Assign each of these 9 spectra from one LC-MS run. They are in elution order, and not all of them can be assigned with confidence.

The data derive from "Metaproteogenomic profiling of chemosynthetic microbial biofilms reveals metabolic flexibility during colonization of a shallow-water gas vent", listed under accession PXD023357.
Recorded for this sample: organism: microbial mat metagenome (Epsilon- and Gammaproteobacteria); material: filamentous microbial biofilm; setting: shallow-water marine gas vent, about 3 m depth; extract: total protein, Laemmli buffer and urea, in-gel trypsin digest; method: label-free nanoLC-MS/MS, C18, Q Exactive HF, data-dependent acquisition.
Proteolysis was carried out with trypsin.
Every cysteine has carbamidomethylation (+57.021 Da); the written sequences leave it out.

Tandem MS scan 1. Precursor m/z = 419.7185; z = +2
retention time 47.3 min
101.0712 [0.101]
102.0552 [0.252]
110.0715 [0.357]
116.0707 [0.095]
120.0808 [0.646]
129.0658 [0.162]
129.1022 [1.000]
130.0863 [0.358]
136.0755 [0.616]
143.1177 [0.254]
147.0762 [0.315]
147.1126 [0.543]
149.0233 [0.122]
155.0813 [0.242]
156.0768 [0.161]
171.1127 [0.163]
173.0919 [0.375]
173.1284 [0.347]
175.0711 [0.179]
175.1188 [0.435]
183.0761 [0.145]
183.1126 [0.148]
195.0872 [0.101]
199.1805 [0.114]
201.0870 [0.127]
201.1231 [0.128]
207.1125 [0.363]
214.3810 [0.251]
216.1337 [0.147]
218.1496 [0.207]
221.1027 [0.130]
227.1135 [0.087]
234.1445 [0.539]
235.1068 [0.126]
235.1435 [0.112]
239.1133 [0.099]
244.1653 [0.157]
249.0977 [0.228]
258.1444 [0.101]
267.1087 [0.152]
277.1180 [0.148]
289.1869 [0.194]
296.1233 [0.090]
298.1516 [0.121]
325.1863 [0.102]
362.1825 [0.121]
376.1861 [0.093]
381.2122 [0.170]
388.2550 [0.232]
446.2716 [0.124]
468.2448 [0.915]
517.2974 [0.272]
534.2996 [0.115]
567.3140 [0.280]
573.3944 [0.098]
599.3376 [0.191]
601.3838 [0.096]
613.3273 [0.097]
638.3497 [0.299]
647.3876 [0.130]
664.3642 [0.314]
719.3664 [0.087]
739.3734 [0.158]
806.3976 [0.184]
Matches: {"SSFEVAAK": 0.95}
Modifications: none
Molecular formula: C37H59N9O13
Error: -0.9 ppm
Matched intensity: 32%
Neutral mass: 837.422 Da
Interpreted peaks:
129.1022: y1-H2O
120.0808: imm(F)
147.1126: y1
130.0863: y1-NH3
147.0762: a2
664.3642: y6
517.2974: y5
102.0552: imm(E)
388.2550: y4
218.1496: y2
289.1869: y3
175.0711: b2
201.1231: y2-NH3
376.1861: internal-FEV

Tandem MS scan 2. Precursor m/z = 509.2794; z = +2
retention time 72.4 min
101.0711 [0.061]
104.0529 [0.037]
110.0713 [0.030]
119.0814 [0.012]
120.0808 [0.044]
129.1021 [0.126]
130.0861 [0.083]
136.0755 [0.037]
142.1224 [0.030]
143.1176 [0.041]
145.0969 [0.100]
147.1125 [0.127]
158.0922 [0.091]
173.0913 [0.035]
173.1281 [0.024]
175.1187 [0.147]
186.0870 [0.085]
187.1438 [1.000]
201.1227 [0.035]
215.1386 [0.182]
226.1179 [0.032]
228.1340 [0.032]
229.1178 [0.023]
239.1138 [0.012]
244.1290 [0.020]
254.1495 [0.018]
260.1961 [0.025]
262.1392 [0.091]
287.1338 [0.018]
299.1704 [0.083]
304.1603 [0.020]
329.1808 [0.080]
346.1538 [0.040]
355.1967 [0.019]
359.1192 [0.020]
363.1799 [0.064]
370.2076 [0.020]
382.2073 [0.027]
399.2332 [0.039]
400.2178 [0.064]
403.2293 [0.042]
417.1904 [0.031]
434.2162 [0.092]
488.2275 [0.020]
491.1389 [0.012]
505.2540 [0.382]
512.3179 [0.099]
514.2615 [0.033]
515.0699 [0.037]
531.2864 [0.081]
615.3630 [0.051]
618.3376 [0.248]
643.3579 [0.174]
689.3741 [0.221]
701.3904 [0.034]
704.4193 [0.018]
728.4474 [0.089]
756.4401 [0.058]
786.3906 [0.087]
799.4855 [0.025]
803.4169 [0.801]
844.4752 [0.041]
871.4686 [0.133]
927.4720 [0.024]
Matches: {"TINAIAAGMR": 0.99}
Modifications: none
Molecular formula: C42H76N14O13S
Error: +0.5 ppm
Matched intensity: 65%
Neutral mass: 1016.544 Da
Interpreted peaks:
187.1438: a2
803.4169: y8
505.2540: y5
618.3376: y6
689.3741: y7
215.1386: b2
175.1187: y1
434.2162: y4
158.0922: y1-NH3
786.3906: y8-NH3
186.0870: internal-NA
299.1704: internal-INA
329.1808: b3
400.2178: b4
363.1799: y3
346.1538: y3-NH3
104.0529: imm(M)
228.1340: internal-IN
417.1904: y4-NH3
382.2073: b4-H2O
488.2275: y5-NH3
370.2076: internal-NAIA

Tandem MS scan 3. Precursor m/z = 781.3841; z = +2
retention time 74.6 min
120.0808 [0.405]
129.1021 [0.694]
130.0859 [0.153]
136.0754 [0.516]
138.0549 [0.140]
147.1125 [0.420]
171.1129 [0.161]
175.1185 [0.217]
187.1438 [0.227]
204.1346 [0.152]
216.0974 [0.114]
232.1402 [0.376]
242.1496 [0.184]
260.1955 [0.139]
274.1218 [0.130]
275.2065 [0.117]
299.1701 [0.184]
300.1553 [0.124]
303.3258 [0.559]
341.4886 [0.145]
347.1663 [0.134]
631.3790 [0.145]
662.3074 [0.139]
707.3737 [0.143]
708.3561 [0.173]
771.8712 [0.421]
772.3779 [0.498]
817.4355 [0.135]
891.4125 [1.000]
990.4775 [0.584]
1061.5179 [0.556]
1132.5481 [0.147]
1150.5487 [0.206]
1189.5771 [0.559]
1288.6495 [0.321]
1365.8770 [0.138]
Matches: unidentified
Neutral mass: 1560.754 Da

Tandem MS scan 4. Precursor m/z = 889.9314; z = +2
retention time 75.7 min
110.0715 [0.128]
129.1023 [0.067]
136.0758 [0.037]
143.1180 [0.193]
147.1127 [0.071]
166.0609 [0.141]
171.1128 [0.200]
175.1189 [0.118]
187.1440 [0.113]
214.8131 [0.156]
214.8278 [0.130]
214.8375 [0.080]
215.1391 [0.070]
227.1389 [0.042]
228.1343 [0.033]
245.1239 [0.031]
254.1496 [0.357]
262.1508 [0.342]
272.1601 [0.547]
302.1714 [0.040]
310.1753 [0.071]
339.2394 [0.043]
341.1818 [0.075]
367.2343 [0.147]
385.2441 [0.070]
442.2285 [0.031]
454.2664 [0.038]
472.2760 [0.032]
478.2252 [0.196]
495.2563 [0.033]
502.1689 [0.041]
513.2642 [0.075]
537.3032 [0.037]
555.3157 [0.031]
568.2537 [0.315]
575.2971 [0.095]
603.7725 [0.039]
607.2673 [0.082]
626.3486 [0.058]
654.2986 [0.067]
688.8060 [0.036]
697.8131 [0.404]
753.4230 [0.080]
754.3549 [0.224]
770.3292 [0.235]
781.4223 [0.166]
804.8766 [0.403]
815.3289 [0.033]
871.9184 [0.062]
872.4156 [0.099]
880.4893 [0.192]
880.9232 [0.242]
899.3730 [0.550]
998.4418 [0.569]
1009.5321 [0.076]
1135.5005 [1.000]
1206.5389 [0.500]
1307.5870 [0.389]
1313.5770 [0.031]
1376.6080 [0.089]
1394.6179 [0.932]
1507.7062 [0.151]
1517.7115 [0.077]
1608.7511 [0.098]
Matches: {"GITISTAHVEYESDTR": 0.99}
Modifications: none
Molecular formula: C75H119N21O29
Error: -0.0 ppm
Matched intensity: 83%
Neutral mass: 1777.848 Da
Interpreted peaks:
1135.5005: y9
1394.6179: y12
998.4418: y8
899.3730: y7
272.1601: b3
1206.5389: y10
697.8131: y12(2+)
804.8766: y14(2+)
1307.5870: y11
254.1496: b3-H2O
568.2537: y9(2+)
880.9232: parent-H2O(2+)
770.3292: y6
754.3549: y13(2+)
171.1128: b2
478.2252: y4
143.1180: a2
880.4893: b9
781.4223: b8
1507.7062: y13
367.2343: b4-H2O
110.0715: imm(H)
175.1189: y1
187.1440: internal-IT-CO
1608.7511: y14
1376.6080: y12-H2O
607.2673: y5
753.4230: a8
1009.5321: b10
215.1391: internal-IT
385.2441: b4
654.2986: y11(2+)
626.3486: b7-H2O
302.1714: internal-TIS
603.7725: y10(2+)
454.2664: b5-H2O
136.0758: imm(Y)
688.8060: y12-H2O(2+)
472.2760: b5
555.3157: b6-H2O

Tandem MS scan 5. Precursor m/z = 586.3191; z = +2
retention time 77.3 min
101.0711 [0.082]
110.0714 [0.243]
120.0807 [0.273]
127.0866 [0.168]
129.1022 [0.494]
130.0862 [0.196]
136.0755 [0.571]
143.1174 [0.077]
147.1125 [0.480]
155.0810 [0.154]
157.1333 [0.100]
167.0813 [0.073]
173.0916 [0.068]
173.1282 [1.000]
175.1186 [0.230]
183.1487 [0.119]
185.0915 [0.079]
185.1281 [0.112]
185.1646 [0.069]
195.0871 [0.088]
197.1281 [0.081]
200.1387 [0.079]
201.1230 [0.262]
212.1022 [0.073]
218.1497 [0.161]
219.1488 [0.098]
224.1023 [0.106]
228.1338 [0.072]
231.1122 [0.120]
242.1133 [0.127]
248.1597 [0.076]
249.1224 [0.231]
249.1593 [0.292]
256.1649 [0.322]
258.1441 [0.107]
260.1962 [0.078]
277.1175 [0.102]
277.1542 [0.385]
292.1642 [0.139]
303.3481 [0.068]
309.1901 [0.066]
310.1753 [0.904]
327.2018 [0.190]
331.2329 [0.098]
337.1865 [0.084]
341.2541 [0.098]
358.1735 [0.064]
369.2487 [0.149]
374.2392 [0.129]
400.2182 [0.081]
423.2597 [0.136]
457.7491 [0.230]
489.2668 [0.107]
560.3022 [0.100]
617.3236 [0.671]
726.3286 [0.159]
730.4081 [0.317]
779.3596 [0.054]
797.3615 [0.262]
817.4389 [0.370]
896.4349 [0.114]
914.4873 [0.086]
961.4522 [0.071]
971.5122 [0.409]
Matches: {"SIGPSLGADNIK": 0.99}
Modifications: none
Molecular formula: C50H86N14O18
Error: -0.7 ppm
Matched intensity: 43%
Neutral mass: 1170.624 Da
Interpreted peaks:
173.1282: a2
617.3236: y6
129.1022: y1-H2O
147.1125: y1
971.5122: y10
817.4389: y8
730.4081: y7
201.1230: b2
457.7491: y9(2+)
130.0862: y1-NH3
374.2392: y3
242.1133: internal-GPS
489.2668: y4
258.1441: b3
224.1023: internal-GPS-H2O
560.3022: y5
914.4873: y9
337.1865: b4-H2O
400.2182: y8-H2O(2+)
260.1962: y2

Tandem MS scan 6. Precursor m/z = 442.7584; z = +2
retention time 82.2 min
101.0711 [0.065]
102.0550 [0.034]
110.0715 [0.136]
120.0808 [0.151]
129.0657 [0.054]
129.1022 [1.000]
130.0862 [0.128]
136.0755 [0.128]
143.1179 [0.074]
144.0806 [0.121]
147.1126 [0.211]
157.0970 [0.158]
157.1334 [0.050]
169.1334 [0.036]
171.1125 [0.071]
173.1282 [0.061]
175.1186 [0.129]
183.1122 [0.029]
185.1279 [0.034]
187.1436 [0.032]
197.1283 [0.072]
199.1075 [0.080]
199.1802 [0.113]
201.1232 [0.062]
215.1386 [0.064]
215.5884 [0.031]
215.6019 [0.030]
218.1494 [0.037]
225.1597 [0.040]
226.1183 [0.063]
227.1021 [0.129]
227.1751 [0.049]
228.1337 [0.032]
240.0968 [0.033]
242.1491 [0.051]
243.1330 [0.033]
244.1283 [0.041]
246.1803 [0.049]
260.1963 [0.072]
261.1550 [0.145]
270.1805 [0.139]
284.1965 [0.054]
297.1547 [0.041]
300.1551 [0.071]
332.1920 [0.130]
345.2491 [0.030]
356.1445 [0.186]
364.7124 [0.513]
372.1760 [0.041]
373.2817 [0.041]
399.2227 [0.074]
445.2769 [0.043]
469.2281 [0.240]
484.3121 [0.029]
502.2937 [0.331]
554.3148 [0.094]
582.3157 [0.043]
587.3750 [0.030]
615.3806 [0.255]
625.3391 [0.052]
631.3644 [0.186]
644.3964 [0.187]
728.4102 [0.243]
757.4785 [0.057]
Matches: no confident match
Neutral mass: 883.502 Da

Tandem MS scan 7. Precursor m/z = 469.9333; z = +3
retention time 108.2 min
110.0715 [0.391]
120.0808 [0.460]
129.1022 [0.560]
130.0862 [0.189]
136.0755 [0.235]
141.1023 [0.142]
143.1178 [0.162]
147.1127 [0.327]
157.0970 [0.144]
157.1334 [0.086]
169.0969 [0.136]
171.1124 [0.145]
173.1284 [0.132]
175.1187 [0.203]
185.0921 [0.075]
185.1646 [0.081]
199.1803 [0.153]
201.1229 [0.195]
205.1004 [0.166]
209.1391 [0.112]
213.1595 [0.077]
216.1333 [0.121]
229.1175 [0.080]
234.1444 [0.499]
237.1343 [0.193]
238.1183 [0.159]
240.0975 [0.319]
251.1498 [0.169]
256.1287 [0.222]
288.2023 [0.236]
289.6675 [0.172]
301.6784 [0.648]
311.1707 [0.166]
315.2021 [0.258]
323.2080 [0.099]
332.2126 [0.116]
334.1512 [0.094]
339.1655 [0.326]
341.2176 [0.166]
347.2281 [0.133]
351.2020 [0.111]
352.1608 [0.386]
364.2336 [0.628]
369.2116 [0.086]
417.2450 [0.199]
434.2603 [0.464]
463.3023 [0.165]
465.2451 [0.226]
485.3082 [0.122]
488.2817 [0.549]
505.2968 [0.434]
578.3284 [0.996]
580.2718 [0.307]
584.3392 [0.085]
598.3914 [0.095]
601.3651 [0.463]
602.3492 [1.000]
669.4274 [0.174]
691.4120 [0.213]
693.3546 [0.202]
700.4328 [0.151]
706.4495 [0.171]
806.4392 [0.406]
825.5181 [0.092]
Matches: {"IIHVDIDPASISK": 0.99}
Modifications: none
Molecular formula: C63H106N16O20
Error: +0.8 ppm
Matched intensity: 61%
Neutral mass: 1406.778 Da
Interpreted peaks:
602.3492: y6
578.3284: b5
301.6784: y6(2+)
364.2336: b3
129.1022: y1-H2O
234.1444: y2
434.2603: y4
505.2968: y5
806.4392: b7
110.0715: imm(H)
352.1608: internal-HVD
147.1127: y1
465.2451: internal-IHVD
256.1287: internal-PAS
691.4120: b6
201.1229: internal-SI
237.1343: internal-HV
130.0862: y1-NH3
289.6675: b5(2+)
251.1498: internal-IH
463.3023: b4
238.1183: internal-PAS-H2O
199.1803: a2
141.1023: internal-PA-CO
169.0969: internal-PA
347.2281: y3
173.1284: internal-SI-CO
216.1333: y2-H2O
209.1391: internal-HV-CO
369.2116: internal-PASI
584.3392: y6-H2O
229.1175: internal-DI

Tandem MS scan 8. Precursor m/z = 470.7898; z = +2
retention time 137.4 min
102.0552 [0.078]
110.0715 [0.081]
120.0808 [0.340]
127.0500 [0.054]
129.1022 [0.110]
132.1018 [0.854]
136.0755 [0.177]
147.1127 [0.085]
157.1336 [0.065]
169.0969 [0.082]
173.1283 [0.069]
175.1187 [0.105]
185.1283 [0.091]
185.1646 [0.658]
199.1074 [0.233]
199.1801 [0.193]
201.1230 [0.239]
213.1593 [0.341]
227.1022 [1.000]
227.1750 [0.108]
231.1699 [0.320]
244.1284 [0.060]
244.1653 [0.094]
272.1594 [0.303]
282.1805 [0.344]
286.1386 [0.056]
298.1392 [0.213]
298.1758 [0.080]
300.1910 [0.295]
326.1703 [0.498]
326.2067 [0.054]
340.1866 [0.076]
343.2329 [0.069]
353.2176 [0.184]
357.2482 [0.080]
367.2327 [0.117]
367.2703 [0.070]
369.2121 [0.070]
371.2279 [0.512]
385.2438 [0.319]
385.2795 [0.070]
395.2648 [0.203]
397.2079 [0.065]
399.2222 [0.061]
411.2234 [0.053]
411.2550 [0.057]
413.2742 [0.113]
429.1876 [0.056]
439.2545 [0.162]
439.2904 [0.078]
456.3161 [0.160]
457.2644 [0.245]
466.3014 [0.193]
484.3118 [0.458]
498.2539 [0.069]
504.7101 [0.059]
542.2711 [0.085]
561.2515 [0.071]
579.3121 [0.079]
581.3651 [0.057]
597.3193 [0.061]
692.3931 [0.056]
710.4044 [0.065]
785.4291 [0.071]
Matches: {"IVSLAPEVL": 0.95}
Modifications: none
Molecular formula: C44H77N9O13
Error: +1.0 ppm
Matched intensity: 56%
Neutral mass: 939.565 Da
Interpreted peaks:
132.1018: y1
185.1646: a2
371.2279: internal-VSLA
326.1703: internal-PEV
484.3118: b5
282.1805: b3-H2O
213.1593: b2
231.1699: y2
272.1594: internal-SLA
300.1910: b3
457.2644: y4
298.1392: internal-APE
395.2648: b4-H2O
466.3014: b5-H2O
439.2545: y4-H2O
456.3161: a5
413.2742: b4
102.0552: imm(E)
369.2121: internal-SLAP
385.2795: a4
710.4044: b7
397.2079: internal-APEV
581.3651: b6
692.3931: b7-H2O
411.2234: internal-LAPE

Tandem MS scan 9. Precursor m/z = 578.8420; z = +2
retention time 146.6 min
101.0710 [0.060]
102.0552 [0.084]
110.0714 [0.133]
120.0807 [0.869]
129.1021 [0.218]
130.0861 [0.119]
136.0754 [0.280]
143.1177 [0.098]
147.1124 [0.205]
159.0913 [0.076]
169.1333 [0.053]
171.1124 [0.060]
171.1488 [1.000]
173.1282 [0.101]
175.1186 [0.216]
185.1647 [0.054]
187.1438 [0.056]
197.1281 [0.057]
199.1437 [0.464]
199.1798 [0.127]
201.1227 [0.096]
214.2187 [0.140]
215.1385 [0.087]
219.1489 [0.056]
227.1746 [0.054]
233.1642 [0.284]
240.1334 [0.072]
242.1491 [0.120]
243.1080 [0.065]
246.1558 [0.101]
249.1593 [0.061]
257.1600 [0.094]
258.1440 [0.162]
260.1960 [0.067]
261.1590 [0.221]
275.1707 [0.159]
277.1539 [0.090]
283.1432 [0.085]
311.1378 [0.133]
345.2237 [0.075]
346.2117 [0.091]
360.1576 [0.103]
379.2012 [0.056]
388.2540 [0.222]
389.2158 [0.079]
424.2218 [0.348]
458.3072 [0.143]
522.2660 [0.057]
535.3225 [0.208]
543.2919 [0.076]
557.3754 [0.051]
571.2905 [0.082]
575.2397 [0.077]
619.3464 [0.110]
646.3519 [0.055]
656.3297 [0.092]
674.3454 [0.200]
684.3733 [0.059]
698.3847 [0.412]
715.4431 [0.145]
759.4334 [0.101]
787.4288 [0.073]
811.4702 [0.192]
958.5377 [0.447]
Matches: none found
Neutral mass: 1155.669 Da